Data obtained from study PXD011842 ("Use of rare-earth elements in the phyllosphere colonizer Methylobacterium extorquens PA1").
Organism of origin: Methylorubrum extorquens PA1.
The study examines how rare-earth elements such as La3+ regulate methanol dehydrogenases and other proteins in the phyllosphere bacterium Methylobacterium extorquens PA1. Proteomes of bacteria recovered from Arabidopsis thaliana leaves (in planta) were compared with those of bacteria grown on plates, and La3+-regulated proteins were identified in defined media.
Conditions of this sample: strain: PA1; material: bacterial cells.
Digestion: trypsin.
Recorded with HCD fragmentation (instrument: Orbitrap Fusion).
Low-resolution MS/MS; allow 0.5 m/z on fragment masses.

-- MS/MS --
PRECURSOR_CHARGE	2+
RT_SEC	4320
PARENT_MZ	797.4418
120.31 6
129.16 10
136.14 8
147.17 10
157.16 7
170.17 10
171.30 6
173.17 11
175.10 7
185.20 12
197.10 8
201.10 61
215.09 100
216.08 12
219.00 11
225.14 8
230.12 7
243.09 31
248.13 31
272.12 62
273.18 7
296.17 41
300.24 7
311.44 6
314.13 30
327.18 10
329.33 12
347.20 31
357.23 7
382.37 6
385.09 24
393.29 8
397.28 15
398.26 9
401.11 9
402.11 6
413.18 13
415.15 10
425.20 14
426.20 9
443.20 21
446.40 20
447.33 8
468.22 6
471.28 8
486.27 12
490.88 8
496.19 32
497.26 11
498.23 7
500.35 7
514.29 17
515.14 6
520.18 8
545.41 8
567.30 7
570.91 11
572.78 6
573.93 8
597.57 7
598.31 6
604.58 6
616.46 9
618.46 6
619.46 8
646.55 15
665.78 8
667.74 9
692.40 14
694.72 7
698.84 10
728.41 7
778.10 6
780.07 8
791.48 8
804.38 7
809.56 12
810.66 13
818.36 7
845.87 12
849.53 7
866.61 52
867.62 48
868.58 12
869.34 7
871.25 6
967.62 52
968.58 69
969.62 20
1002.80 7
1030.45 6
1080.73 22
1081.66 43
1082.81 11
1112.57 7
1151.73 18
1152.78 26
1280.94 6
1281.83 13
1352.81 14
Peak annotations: 147.17 = y1, 248.13 = y2, 347.20 = y3, 446.40 = y4, 545.41 = y5, 646.55 = y6, 809.56 = y7, 866.61 = y8, 967.62 = y9, 1080.73 = y10, 1151.73 = y11, 1280.94 = y12, 243.09 = b2, 314.13 = b3, 443.20 = b4, 514.29 = b5, 728.41 = b7, 129.16 = y1-H2O, 230.12 = y2-H2O, 329.33 = y3-H2O, 791.48 = y7-H2O, 849.53 = y8-NH3, 225.14 = b2-H2O, 296.17 = b3-H2O, 425.20 = b4-H2O, 496.19 = b5-H2O, 215.09 = a2, 415.15 = a4, 486.27 = a5, 136.14 = imm(Y), 447.33 = y4 M+1, 497.26 = b5-H2O M+1, 515.14 = b5 M+1
Possible sequences:
  EIAEALTGYTVVVTK: firm
Mods: none
Calculated mass: 1592.8661 Da
Error: +1.8 ppm
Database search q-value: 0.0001
Order not fixed by the main ion series: E1-I2